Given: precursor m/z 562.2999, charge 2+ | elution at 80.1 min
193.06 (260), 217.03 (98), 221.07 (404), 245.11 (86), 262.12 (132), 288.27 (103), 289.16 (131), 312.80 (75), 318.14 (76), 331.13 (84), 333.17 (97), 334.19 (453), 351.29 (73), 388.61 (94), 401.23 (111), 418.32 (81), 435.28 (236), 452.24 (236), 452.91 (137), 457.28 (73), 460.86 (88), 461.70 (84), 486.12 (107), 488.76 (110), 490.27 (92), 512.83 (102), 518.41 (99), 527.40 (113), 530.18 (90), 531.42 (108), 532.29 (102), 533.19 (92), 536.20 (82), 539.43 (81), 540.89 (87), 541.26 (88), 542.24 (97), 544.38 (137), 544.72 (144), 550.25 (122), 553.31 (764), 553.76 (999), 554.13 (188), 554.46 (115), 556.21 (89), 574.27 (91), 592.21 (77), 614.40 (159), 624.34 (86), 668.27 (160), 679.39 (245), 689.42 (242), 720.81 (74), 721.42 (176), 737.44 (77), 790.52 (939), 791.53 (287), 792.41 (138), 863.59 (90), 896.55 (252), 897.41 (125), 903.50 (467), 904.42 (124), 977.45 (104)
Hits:
* GYLTDLNSIK 0.99
Modified residues: none; Explained intensity: 42%; Backbone bonds with an ion: 5 of 9; From protein: PRP1 splicing factor N-terminal domain-containing protein (AB1Y20_001485, A0AB34K8T4); Location: 232-241; Species: Prymnesium parvum; Order not shown by the fragments: G1-Y2, L6-I9
What each peak is:
a2 193.06
b2 221.07
b3 334.19
b4 435.28
y8^2 452.24
b5 550.25
parent-H2O^2 553.31
y5 574.27
y6 689.42
y7 790.52
y7 13C 791.53
y8 903.50
y8 13C 904.42
b9 977.45

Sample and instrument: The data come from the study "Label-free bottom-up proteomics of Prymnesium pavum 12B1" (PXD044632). The sample material stems from Prymnesium parvum. Sample conditions: strain: 12B1; material: lyophilized cell pellet; extract: tryptic peptides (urea/SDS lysate). Protease for the digest: trypsin. Instrument: Orbitrap Fusion; fragmentation: CID. Expect fragment mass errors of up to 0.5 m/z.